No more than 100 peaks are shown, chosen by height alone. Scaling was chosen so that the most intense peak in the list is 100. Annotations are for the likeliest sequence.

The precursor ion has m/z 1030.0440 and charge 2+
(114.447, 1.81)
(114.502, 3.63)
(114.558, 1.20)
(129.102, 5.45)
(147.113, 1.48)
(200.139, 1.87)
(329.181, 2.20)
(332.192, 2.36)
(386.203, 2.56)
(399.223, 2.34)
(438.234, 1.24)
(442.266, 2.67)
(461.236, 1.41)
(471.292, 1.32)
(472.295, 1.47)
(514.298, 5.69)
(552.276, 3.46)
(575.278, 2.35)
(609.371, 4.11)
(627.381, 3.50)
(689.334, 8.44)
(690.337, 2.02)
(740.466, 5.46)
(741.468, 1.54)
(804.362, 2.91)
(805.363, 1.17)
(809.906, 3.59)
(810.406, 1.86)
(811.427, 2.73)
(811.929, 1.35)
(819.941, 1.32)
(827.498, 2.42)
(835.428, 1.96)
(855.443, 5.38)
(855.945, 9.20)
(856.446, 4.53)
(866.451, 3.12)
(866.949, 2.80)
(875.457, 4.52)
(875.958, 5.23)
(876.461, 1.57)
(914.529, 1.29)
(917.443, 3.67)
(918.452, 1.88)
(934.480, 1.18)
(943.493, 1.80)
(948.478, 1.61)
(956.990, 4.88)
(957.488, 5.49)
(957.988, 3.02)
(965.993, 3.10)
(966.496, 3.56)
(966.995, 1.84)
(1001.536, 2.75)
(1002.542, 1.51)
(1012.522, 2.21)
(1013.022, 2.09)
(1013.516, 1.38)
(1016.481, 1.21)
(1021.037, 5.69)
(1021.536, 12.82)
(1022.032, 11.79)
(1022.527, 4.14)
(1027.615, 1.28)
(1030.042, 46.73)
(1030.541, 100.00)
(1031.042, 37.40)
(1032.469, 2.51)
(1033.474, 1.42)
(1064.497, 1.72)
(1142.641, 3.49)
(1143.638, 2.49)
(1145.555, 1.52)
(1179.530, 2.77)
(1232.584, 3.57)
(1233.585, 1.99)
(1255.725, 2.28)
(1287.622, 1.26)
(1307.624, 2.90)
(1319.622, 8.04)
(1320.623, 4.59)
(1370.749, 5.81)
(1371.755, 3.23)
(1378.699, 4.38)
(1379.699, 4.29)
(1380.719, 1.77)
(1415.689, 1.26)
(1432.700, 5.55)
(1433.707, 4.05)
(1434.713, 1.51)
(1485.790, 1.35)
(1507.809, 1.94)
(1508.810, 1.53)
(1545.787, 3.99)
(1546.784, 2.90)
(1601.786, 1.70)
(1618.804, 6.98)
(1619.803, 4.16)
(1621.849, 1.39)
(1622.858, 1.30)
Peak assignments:
y1 +K	147.113
y3 +QY	438.234
y4 +N	552.276
y5 +H	689.334
y6 +D	804.362
y7 +I	917.443
y8 +D	1032.469
y9 +L	1145.555
y10 +S	1232.584
y11 +S	1319.622
y12 +L	1432.700
y13 +L	1545.787
y17^2+	965.993
b4	386.203
b5 +K	514.298
b6 +L	627.381
b7 +L	740.466
b8 +S	827.498
b9 +S	914.529
b10 +L	1027.615
b11 +D	1142.641
b12 +I	1255.725
b13 +D	1370.749
b14 +H	1507.809
b15 +N	1621.849
b15^2+	811.427
b16^2+ +Q	875.457
b17^2+ +Y	956.990
y1-18	129.102
y12-17	1415.689
b6-18	609.371
b16-18^2+	866.451
b17-17^2+	948.478
precursor-18^2+	1021.037
precursor-17^2+	1021.536
precursor^2+	1030.042
internal AEK	329.181
internal AEKL	442.266
y5 iso1	690.337
b7 iso1	741.468
y6 iso1	805.363
b15^2+ iso1	811.929
b16-18^2+ iso1	866.949
b16^2+ iso1	875.958
b16^2+ iso2	876.461
y7 iso1	918.452
b17^2+ iso1	957.488
b17^2+ iso2	957.988
y17^2+ iso1	966.496
y17^2+ iso2	966.995
precursor-17^2+ iso1	1022.032
precursor-17^2+ iso2	1022.527
precursor^2+ iso1	1030.541
precursor^2+ iso2	1031.042
y8 iso1	1033.474
b11 iso1	1143.638
y10 iso1	1233.585
y11 iso1	1320.623
b13 iso1	1371.755
y12 iso1	1433.707
y12 iso2	1434.713
b14 iso1	1508.810
y13 iso1	1546.784
b15 iso1	1622.858
Peptide candidates:
#1 KGAEKLLSSLDIDHNQYK: 99%
Modified residues: none
Elemental formula: C90H147N25O30
Precursor error: -0.5 ppm
Explained intensity: 81%
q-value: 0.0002
Precursor neutral mass: 2058.073 Da
Order taken from the database: G2-E4

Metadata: The sample is from Homo sapiens. Experimental condition: material: right atrium biopsy; clinical group: mitral valve regurgitation; fraction: 8. The peptides result from digestion with trypsin. Instrument used: Q Exactive. Fragmentation used: HCD.